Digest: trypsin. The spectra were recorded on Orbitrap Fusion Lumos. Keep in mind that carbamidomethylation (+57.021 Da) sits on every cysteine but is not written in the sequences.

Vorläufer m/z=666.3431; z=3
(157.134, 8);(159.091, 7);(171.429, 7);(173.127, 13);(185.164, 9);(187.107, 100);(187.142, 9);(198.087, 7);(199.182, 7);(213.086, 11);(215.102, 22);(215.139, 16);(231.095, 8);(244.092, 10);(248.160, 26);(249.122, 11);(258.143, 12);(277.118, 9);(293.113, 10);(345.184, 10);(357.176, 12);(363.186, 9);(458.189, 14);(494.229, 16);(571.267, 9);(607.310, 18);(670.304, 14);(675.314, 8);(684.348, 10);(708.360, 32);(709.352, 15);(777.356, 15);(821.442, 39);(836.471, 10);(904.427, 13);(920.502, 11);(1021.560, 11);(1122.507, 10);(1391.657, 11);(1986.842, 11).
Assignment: N(+0.98)VGN(+0.98)AILYETVLTIMDTK [98%]
PTMs: deamidation on N1 and deamidation on N4
Theoretical neutral mass: 1996.0075 Da
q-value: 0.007
Precursor neutral mass: 1996.007 Da
Residues whose order the peaks leave open: N1-V2, G3-A5, Y8-E9, T17-K18
Peak labels:
m/z 187.107: a2
m/z 187.142: LT-28 internal
m/z 213.086: ET-18 internal
m/z 215.102: b2
m/z 215.139: LT internal
m/z 231.095: ET internal
m/z 244.092: GN(+0.98)A internal
m/z 248.160: y2
m/z 293.113: YE internal
m/z 357.176: GN(+0.98)AI internal
m/z 363.186: y3
m/z 458.189: b5
m/z 494.229: y4
m/z 571.267: b6
m/z 607.310: y5
m/z 684.348: b7
m/z 708.360: y6
m/z 821.442: y7
m/z 920.502: y8
m/z 1021.560: y9